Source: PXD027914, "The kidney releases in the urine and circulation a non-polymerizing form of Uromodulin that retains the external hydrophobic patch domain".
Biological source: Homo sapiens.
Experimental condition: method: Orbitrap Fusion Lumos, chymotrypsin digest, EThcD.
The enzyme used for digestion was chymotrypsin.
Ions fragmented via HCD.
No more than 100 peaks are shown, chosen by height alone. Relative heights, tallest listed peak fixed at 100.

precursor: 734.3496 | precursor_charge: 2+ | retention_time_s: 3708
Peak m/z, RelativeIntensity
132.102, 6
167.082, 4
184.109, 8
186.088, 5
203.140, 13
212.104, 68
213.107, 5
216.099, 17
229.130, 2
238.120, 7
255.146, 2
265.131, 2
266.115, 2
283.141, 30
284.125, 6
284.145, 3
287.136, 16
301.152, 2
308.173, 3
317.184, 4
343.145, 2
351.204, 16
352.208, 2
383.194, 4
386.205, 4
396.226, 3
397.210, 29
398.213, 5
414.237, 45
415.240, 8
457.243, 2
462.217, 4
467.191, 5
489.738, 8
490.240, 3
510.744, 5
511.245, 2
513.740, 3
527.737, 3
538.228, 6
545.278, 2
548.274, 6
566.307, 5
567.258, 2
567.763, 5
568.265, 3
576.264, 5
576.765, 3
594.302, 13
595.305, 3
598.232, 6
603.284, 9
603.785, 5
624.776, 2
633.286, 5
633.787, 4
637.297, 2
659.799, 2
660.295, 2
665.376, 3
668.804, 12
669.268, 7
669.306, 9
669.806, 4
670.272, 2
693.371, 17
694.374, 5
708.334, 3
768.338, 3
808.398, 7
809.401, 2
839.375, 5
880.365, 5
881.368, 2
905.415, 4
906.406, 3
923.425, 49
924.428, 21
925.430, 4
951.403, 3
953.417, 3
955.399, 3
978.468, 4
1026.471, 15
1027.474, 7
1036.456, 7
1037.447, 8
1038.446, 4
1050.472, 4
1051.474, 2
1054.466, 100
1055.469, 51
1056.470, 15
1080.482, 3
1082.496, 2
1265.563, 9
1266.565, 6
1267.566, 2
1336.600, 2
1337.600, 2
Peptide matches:
1. TNAVAHVDDMPNAL: 99%
Formula: C61H98N18O22S
Precursor mass error: +1.5 ppm
Matched intensity: 81%
Protein match: Hemoglobin subunit alpha (HBA1, P69905)
Protein positions: 68-81
Measured neutral mass: 1466.685 Da
Stretches of unproven order: T1-N2
Peak identities:
1054.466 b10
212.104 internal-PN
1055.469 b10 iso1
923.425 b9
414.237 y4
283.141 internal-PNA
397.210 y4-NH3
924.428 b9 iso1
693.371 b7
216.099 b2
287.136 b3
1056.470 b10 iso2
1026.471 a10
203.140 y2
594.302 b6
668.804 b13++
1265.563 b12
669.306 b13++ iso1
184.109 internal-PN-CO
1037.447 b10-NH3
415.240 y4 iso1
1036.456 b10-H2O
1027.474 a10 iso1
808.398 b8
132.102 y1
1266.565 b12 iso1
213.107 internal-PN iso1
467.191 internal-HVDD
694.374 b7 iso1
398.213 y4-NH3 iso1
633.286 b12++
576.264 b11++
186.088 internal-NA
566.307 a6
925.430 b9 iso2
462.217 b9++
905.415 b9-H2O
317.184 y3
633.787 b12++ iso1
669.806 b13++ iso2
386.205 b4
1038.446 b10-NH3 iso1
396.226 y4-H2O
576.765 b11++ iso1
906.406 b9-NH3
284.145 internal-PNA iso1
527.737 b10++
595.305 b6 iso1
665.376 a7
308.173 internal-VAH
624.776 b12-NH3++
1336.600 b13
1082.496 y10
809.401 b8 iso1
660.295 b13-H2O++ iso1
545.278 y5
457.243 b5
1267.566 b12 iso2
343.145 internal-MPN
567.258 b11-H2O++
659.799 b13-H2O++
1337.600 b13 iso1